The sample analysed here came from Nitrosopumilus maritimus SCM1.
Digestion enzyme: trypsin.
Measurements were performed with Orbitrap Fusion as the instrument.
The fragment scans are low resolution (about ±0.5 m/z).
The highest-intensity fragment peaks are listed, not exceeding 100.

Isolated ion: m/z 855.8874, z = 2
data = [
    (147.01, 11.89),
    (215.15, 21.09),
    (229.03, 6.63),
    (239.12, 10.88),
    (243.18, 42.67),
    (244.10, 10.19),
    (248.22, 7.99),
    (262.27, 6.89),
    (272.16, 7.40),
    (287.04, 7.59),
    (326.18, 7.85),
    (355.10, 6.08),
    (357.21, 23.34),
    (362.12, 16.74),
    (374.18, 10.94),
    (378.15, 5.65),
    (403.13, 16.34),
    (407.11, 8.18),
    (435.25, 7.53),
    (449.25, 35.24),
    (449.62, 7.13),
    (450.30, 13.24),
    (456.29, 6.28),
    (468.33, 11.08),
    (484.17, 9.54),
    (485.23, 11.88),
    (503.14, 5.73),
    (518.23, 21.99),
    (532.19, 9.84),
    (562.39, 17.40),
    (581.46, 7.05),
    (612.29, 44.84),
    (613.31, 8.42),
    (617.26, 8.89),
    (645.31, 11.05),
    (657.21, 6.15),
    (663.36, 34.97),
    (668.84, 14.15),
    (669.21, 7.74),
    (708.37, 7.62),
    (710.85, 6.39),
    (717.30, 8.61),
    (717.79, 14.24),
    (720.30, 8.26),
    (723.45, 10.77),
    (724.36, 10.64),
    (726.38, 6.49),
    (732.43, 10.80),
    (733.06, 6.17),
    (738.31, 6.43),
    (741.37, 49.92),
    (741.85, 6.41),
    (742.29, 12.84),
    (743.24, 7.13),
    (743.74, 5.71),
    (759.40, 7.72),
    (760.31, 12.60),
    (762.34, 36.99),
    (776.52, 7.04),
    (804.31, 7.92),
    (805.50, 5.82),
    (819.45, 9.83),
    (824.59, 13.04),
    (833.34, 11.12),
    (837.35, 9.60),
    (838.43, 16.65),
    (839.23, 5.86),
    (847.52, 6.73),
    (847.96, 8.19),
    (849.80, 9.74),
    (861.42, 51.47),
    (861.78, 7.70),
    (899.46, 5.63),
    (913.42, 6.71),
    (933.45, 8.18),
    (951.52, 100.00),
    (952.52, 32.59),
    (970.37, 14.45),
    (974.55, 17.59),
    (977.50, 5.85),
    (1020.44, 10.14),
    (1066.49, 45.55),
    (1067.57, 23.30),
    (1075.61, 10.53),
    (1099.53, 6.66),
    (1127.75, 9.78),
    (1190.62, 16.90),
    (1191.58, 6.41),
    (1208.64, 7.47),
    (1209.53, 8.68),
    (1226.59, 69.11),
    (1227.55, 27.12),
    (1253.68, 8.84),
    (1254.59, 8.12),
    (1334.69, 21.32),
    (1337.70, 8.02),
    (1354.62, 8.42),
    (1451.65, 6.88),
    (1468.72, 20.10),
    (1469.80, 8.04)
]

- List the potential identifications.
  LENQC[Carbamidomethyl]DPIEYSNTK
Reliability: near certain, 99%

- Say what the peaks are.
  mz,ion
951.52,y8
1226.59,y10
741.37,y6
1066.49,y9
612.29,y5
243.18,b2
449.25,y4
952.52,y8 iso1
1227.55,y10 iso1
357.21,b3
1067.57,y9 iso1
215.15,a2
1468.72,y12
362.12,y3
970.37,b8
760.31,b6
147.01,y1
485.23,b4
645.31,b5
617.26,a5
1209.53,y10-NH3
613.31,y5 iso1
1354.62,y11
933.45,y8-H2O
1469.80,y12 iso1
248.22,y2
1208.64,y10-H2O
1451.65,y12-NH3
1099.53,b9

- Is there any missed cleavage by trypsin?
  No site was missed.

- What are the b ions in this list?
  b2, b3, b4, b5, b6, b8 and b9.

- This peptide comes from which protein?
  PfkB domain protein (Nmar_0922, A9A2A7), residues 89 to 102.